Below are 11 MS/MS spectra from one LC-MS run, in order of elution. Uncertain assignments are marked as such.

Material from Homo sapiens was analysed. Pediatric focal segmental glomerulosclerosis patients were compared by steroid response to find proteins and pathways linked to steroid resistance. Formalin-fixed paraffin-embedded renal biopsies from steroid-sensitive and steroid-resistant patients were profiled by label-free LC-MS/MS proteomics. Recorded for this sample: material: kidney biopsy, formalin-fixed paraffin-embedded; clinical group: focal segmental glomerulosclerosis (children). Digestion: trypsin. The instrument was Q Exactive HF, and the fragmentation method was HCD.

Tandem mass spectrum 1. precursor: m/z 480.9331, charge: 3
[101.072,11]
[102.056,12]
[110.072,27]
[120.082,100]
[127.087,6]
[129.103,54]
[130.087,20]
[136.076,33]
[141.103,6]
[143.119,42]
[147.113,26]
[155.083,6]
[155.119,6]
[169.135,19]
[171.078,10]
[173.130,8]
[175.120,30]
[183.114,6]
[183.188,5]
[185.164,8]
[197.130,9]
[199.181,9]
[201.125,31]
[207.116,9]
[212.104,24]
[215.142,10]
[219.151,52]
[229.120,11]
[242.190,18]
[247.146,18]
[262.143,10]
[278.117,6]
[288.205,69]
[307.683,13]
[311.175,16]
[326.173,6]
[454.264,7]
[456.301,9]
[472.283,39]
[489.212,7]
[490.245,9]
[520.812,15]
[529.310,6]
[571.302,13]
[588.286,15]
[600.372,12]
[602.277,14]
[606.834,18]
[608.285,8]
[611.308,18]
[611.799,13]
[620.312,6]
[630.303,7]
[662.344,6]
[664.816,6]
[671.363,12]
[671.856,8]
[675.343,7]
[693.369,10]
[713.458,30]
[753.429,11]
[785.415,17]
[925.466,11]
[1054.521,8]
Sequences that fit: {"VEGDLK[Methyl]GPEVDIR": "probable, 85%"}
Species: Homo sapiens
Ion assignments: {"y(1)": 175.120, "y(2)": 288.205, "y(7)": 785.415, "y(9) 2+": 520.812, "y(11) 2+": 606.834, "y(12) 2+": 671.363, "b(2)": 229.120, "y(12)-H2O 2+": 662.344, "a(2)": 201.125, "E immonium": 102.056}

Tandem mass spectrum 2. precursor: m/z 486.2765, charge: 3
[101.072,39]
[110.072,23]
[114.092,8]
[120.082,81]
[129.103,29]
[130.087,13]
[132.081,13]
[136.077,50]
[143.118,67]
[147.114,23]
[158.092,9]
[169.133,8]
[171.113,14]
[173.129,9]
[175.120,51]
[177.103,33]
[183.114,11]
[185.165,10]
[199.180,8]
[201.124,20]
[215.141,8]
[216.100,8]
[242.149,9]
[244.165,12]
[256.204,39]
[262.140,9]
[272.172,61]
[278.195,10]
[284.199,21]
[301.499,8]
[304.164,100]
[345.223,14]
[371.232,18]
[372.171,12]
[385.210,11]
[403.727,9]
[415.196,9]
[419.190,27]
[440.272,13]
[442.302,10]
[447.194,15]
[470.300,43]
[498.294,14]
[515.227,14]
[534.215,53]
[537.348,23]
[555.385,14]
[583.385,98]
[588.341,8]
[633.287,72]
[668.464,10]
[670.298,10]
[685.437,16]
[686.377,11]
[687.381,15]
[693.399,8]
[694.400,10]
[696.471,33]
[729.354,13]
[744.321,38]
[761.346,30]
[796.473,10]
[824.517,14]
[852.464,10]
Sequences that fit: {"LK[Methyl]DVLLQVDDER": "probable, 85%"}
Species: Homo sapiens
Ion assignments: {"y(1)": 175.120, "y(2)": 304.164, "y(3)": 419.190, "y(4)": 534.215, "y(5)": 633.287, "y(6)": 761.346, "b(2)": 256.204, "b(3)": 371.232, "b(4)": 470.300, "b(5)": 583.385, "b(6)": 696.471, "y(1)-NH3": 158.092, "y(6)-NH3": 744.321, "y(6)-H2O 2+": 372.171, "a(4)": 442.302, "Q immonium": 101.072}

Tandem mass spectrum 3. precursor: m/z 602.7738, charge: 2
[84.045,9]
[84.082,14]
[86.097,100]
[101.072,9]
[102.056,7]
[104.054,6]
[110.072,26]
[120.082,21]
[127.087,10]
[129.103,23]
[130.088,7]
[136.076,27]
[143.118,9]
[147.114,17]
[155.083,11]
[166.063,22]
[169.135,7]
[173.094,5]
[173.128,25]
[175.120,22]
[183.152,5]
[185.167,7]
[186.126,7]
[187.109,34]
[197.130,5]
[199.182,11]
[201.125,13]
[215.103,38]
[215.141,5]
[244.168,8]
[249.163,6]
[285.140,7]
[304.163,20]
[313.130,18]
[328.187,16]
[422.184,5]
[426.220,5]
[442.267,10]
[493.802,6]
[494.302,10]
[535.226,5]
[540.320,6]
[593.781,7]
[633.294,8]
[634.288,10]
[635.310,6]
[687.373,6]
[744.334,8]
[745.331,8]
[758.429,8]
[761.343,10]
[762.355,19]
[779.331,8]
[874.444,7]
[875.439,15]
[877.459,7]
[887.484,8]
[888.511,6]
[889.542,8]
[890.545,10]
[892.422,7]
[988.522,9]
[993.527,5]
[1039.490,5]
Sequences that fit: {"[Formyl]-HFILDEC[Carbamidomethyl]DK": "possible, 40%"}
Ion assignments: {"y(1)": 147.114, "y(6)": 779.331, "y(7)": 892.422, "y(8)": 1039.490, "b(1)": 166.063, "b(2)": 313.130, "b(3)": 426.220, "y(1)-H2O": 129.103, "y(1)-NH3": 130.088, "a(2)": 285.140, "precursor-H2O 2+": 593.781, "E-H2O immonium": 84.045, "K-NH3 immonium": 84.082, "L/I immonium": 86.097, "E immonium": 102.056, "H immonium": 110.072, "F immonium": 120.082}

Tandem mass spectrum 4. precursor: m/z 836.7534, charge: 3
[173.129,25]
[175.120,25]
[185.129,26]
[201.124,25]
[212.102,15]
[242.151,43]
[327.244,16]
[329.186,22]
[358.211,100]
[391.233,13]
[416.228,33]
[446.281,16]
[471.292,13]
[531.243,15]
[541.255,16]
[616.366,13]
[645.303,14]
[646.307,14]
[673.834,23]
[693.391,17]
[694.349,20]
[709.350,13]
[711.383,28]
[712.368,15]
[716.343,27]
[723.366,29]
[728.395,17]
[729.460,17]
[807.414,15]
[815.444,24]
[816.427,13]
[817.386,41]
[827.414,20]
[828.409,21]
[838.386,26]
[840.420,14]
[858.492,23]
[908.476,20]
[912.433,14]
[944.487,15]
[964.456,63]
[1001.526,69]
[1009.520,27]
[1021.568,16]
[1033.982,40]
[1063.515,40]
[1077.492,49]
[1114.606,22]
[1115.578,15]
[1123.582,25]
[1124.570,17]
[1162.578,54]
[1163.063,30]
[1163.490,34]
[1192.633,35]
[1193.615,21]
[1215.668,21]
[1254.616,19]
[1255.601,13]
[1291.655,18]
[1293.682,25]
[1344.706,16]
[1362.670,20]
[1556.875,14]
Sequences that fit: {"ALGISPFH[Carbamidomethyl]EHAEVVFTANDSGPR": "possible, 55%", "ALGISPFHEH[Carbamidomethyl]AEVVFTANDSGPR": "unlikely, 10%", "ALGISPFHE[Carbamidomethyl]HAEVVFTANDSGPR": "unlikely, 10%"}
Same sequence; the site is what is uncertain.
Ion assignments (best match): {"y(1)": 175.120, "y(4)": 416.228, "y(5)": 531.243, "y(6)": 645.303, "y(7)": 716.343, "y(8)": 817.386, "y(9)": 964.456, "y(10)": 1063.515, "y(11)": 1162.578, "y(12)": 1291.655, "y(12) 2+": 646.307, "y(13)": 1362.670, "y(18) 2+": 1033.982, "y(19) 2+": 1077.492, "b(2)": 185.129, "b(3)": 242.151, "b(9)": 1009.520, "b(12) 2+": 673.834, "b(13) 2+": 723.366, "precursor 2+": 1254.616}

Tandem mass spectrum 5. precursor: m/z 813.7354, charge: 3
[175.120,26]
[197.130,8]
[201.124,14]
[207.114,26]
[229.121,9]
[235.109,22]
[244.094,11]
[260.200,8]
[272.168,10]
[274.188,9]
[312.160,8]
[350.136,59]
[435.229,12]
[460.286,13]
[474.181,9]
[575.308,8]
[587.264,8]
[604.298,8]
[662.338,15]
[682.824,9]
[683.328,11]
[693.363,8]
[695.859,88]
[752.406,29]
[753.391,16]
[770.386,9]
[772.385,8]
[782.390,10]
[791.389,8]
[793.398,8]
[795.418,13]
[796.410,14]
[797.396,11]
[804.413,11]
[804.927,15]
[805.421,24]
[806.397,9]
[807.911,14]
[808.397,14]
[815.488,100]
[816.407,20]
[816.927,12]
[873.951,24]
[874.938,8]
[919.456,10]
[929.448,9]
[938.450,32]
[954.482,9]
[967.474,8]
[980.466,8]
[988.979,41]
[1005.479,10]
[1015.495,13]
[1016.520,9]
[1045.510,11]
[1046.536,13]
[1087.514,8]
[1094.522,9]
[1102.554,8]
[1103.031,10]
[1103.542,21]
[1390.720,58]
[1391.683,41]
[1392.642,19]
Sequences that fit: {"YADLTEDQLPSC[Carbamidomethyl]ESLK[Methyl]DTIAR": "possible, 60%", "YADLTEDQLPSC[Carbamidomethyl]E[Methyl]SLKDTIAR": "unlikely, 25%"}
Same sequence; the site is what is uncertain.
Species: Homo sapiens
Ion assignments (best match): {"y(1)": 175.120, "y(4)": 460.286, "y(5)": 575.308, "y(12)": 1390.720, "y(12) 2+": 695.859, "y(13) 2+": 752.406, "y(15) 2+": 873.951, "y(16) 2+": 938.450, "y(17) 2+": 988.979, "y(18) 2+": 1045.510, "y(19) 2+": 1103.031, "b(2)": 235.109, "b(3)": 350.136, "y(14)-NH3 2+": 807.911, "y(16)-H2O 2+": 929.448, "y(17)-NH3 2+": 980.466, "y(19)-NH3 2+": 1094.522, "a(2)": 207.114, "SL internal": 201.124, "DL internal": 229.121, "DQ internal": 244.094, "y(19) 2+ M+1": 1103.542}

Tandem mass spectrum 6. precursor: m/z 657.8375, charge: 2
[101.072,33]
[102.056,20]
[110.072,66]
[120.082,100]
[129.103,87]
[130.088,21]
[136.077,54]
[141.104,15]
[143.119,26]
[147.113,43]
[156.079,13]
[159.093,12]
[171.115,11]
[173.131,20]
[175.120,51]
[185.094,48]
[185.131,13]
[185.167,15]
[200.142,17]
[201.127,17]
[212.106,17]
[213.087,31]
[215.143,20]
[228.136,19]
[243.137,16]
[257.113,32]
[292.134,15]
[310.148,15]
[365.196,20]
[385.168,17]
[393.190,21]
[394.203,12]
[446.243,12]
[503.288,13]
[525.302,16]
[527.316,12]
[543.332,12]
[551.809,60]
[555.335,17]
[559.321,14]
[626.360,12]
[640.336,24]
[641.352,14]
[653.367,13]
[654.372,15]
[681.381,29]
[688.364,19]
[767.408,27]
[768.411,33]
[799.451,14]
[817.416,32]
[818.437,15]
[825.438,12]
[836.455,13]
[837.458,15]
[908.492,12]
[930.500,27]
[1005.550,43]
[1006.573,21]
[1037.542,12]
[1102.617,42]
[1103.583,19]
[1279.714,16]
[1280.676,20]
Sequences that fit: {"[Formyl]-EVQLEELEAAR": "possible, 40%"}
Ion assignments: {"y(1)": 175.120, "y(4)": 446.243, "y(5)": 559.321, "y(6)": 688.364, "y(7)": 817.416, "y(8)": 930.500, "b(2)": 257.113, "b(3)": 385.168, "Q immonium": 101.072, "E immonium": 102.056}

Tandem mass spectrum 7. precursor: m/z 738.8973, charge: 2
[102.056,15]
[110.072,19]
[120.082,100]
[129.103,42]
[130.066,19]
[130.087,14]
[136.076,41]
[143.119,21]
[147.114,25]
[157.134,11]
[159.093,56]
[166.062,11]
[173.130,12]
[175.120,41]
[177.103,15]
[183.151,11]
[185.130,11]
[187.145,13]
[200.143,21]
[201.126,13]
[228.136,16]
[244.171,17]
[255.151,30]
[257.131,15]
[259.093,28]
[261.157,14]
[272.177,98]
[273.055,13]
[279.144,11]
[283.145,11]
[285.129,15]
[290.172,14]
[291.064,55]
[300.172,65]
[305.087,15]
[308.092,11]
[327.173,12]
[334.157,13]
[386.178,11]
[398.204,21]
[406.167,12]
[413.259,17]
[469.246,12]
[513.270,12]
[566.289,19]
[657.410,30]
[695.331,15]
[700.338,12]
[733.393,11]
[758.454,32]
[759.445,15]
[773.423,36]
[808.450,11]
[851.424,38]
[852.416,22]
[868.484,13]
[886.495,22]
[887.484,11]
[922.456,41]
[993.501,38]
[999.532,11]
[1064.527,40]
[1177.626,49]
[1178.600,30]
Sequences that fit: {"WLLAAAGVEFEE[Methyl]K": "probable, 85%"}
Ion assignments: {"y(1)": 147.114, "y(2)": 290.172, "y(4)": 566.289, "y(5)": 695.331, "y(7)": 851.424, "y(8)": 922.456, "y(9)": 993.501, "y(10)": 1064.527, "y(11)": 1177.626, "b(2)": 300.172, "b(3)": 413.259, "y(1)-H2O": 129.103, "y(1)-NH3": 130.087, "a(2)": 272.177, "LA-CO internal": 157.134, "LA internal": 185.130, "AGV internal": 228.136, "EFE internal": 406.167, "E immonium": 102.056, "F immonium": 120.082, "W immonium": 159.093}

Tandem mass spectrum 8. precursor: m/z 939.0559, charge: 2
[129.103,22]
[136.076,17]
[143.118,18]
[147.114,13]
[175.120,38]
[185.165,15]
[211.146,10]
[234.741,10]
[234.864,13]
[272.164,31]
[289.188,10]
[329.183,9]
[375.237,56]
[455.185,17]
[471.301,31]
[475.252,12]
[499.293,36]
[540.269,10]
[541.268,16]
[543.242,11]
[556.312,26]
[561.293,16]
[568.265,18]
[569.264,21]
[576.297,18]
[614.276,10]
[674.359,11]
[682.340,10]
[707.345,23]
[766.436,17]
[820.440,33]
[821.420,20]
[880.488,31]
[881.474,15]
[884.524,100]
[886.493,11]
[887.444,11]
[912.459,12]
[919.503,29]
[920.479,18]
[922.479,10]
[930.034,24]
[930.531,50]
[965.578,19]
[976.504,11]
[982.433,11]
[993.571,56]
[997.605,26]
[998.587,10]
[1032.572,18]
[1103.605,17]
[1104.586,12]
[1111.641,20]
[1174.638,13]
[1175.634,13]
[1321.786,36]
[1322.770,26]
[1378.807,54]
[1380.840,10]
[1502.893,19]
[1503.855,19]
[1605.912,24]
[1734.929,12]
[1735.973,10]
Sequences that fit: {"K[Methyl]EGGLGPLNIPLLADVTR": "likely, 70%", "KE[Methyl]GGLGPLNIPLLADVTR": "unlikely, 20%"}
Same sequence; the site is what is uncertain.
Species: Homo sapiens
Ion assignments (best match): {"y(1)": 175.120, "y(3)": 375.237, "y(5)": 561.293, "y(8)": 884.524, "y(9)": 997.605, "y(10)": 1111.641, "y(12)": 1321.786, "y(13)": 1378.807, "y(16)": 1605.912, "b(2)": 272.164, "b(3)": 329.183, "b(5)": 499.293, "b(6)": 556.312, "b(8)": 766.436, "b(9)": 880.488, "b(10)": 993.571, "a(10)": 965.578, "precursor-H2O 2+": 930.034, "precursor-NH3 2+": 930.531, "PL internal": 211.146}

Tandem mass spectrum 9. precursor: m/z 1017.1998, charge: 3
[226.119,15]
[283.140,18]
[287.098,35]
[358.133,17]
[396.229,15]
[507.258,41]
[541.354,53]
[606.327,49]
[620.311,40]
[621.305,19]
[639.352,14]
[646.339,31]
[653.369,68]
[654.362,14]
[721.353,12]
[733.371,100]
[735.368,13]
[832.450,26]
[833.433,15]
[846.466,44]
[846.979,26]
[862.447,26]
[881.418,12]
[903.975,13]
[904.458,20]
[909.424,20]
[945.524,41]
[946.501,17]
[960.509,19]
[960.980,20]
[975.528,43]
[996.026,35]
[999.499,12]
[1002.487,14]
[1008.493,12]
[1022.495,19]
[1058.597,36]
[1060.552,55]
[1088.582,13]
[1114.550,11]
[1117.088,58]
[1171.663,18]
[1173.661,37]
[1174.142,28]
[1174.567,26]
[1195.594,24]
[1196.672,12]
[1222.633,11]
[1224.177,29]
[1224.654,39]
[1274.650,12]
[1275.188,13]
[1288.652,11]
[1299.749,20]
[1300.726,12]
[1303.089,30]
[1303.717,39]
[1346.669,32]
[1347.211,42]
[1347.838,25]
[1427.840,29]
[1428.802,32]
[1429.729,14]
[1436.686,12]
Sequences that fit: {"DGNASGTTLLEALDC[Carbamidomethyl]ILPPTRPTDK[Formyl]PLR": "unlikely, 35%"}
Ion assignments: {"y(4)": 541.354, "y(11) 2+": 653.369, "y(14) 2+": 846.466, "y(15) 2+": 903.975, "y(16) 2+": 960.509, "y(17) 2+": 996.026, "y(18) 2+": 1060.552, "y(19) 2+": 1117.088, "y(20) 2+": 1173.661, "y(21) 2+": 1224.177, "b(3)": 287.098, "b(4)": 358.133, "y(5)-NH3": 639.352, "b(27)-NH3 2+": 1429.729}

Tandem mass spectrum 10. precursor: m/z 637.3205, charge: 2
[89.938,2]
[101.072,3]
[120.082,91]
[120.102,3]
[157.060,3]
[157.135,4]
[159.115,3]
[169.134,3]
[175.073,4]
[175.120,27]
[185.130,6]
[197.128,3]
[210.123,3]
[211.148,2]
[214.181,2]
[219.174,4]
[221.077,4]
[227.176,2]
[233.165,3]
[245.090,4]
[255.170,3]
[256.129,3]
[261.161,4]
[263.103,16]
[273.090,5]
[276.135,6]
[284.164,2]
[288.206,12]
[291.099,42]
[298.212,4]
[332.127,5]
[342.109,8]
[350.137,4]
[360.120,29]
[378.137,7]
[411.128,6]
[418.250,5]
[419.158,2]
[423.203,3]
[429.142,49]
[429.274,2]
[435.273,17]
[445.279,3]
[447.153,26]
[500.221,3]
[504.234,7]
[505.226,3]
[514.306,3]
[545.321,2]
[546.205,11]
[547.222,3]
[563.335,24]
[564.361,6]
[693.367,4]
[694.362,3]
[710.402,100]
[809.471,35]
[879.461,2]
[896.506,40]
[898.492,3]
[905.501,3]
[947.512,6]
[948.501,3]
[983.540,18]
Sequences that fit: {"[Formyl]-DFSSVFQFLR": "probable, 85%"}
Species: Homo sapiens
Ion assignments: {"y(1)": 175.120, "y(2)": 288.206, "y(3)": 435.273, "y(4)": 563.335, "y(5)": 710.402, "y(6)": 809.471, "y(7)": 896.506, "y(8)": 983.540, "b(2)": 291.099, "b(3)": 378.137, "y(3)-NH3": 418.250, "y(4)-H2O": 545.321, "b(2)-H2O": 273.090, "b(3)-H2O": 360.120, "b(4)-H2O": 447.153, "a(2)": 263.103, "a(3)": 350.137, "SS-H2O internal": 157.060, "SS internal": 175.073, "FL-CO internal": 233.165, "FL internal": 261.161, "FQ internal": 276.135, "FQF internal": 423.203, "Q immonium": 101.072, "F immonium": 120.082}

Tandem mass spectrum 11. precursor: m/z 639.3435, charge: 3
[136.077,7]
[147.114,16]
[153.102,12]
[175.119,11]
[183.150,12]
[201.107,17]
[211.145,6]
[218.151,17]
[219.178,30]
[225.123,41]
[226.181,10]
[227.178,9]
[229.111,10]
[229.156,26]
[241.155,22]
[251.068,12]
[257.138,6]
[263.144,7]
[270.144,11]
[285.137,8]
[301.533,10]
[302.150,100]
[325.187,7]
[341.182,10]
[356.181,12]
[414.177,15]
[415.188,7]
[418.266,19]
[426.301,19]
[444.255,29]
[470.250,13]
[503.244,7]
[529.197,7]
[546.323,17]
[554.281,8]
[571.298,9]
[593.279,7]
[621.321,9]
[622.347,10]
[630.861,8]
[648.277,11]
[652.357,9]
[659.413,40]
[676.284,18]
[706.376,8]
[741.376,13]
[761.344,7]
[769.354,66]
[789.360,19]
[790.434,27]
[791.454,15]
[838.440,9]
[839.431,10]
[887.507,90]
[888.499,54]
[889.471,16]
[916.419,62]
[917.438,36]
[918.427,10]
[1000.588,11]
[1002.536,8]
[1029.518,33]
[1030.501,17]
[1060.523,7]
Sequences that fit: {"[Formyl]-VLDFEHFLPMLQTVAK": "probable, 85%"}
Species: Homo sapiens
Ion assignments: {"y(1)": 147.114, "y(2)": 218.151, "y(4)": 418.266, "y(5)": 546.323, "y(6)": 659.413, "y(7)": 790.434, "y(8)": 887.507, "y(8) 2+": 444.255, "y(9)": 1000.588, "y(14) 2+": 838.440, "b(2)": 241.155, "b(3)": 356.181, "b(4)": 503.244, "b(6)": 769.354, "b(7)": 916.419, "b(8)": 1029.518, "FEH internal": 414.177}